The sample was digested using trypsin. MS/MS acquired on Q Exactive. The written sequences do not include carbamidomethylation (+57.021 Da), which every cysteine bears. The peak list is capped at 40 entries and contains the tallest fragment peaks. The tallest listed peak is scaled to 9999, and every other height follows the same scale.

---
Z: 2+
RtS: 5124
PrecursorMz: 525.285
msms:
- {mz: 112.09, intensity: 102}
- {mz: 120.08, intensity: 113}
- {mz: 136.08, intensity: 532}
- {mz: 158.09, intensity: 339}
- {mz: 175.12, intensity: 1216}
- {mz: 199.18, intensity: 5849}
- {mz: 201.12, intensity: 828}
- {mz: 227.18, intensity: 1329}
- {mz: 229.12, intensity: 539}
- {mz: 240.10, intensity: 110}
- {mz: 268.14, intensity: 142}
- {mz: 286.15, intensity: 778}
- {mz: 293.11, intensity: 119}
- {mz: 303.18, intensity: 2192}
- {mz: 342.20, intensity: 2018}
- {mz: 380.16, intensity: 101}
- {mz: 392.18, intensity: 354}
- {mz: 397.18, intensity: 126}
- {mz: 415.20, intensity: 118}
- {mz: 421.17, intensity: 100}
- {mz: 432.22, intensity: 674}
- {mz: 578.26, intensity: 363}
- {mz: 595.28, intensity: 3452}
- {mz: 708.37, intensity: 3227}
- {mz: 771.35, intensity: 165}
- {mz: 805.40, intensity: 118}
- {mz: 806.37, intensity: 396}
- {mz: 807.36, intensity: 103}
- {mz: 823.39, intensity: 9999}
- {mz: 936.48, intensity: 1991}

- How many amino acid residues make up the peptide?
  Peptide length = 8 residues.

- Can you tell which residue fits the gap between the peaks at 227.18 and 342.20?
  The separation is 115.02, consistent with aspartate (D) at residue mass 115.03.

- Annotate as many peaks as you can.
  175.12: y1 +R
303.18: y2 +Q
432.22: y3 +E
595.28: y4 +Y
708.37: y5 +I
823.39: y6 +D
936.48: y7 +L
227.18: b2 +LL
342.20: b3 +D
158.09: y1-NH3
286.15: y2-NH3
415.20: y3-NH3
578.26: y4-NH3
806.37: y6-NH3
199.18: a2
201.12: int LD-CO
229.12: int LD
293.11: int YE
392.18: int DIY
421.17: int YEQ
112.09: Imm-R-NH3
136.08: Imm-Y

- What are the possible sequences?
  LLDIYEQR 99%

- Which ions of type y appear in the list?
  y1, y2, y3, y4, y5, y6 and y7.

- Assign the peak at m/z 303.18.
  m/z 303.18 = y2; the last 2 residues (QR), charge 1+.

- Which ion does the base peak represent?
  m/z: 823.39 | Ion: y6 | Description: the last 6 residues (DIYEQR), charge 1+